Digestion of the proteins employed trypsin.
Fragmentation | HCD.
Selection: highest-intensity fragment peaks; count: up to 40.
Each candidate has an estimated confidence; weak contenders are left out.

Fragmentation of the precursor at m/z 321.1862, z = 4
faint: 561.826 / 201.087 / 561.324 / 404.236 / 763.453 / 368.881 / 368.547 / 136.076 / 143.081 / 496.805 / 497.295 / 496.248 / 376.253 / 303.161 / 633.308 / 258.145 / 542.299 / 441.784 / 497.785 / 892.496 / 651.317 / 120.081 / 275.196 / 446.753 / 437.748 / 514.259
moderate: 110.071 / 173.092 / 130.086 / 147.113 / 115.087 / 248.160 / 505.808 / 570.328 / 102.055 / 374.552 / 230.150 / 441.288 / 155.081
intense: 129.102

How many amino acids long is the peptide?
Residue count: 11.

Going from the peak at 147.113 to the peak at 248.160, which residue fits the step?
Here the gap is 101.047, a match for threonine (T) with its residue mass of 101.048.

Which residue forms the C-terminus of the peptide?
That is lysine (K).

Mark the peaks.
Imm-E	102.055
Imm-H	110.071
a2	115.087
y1-H2O	129.102
y1-NH3	130.086
b2	143.081
y1	147.113
internal-AE-CO	173.092
internal-AE	201.087
y2-H2O	230.150
y2	248.160
y3	376.253
y10+++	404.236
y7++	441.288
y8-H2O++	496.805
y8-NH3++	497.295
y8++	505.808
internal-EEVR	514.259
y9-H2O++	561.324
y9-H2O++ isotope	561.826
y9++	570.328

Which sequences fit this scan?
AAEEVRHLKTK
Assignment confidence: 99%
Next best: none

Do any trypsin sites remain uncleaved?
Cleavage did not occur after R6 and K9; the total is 2.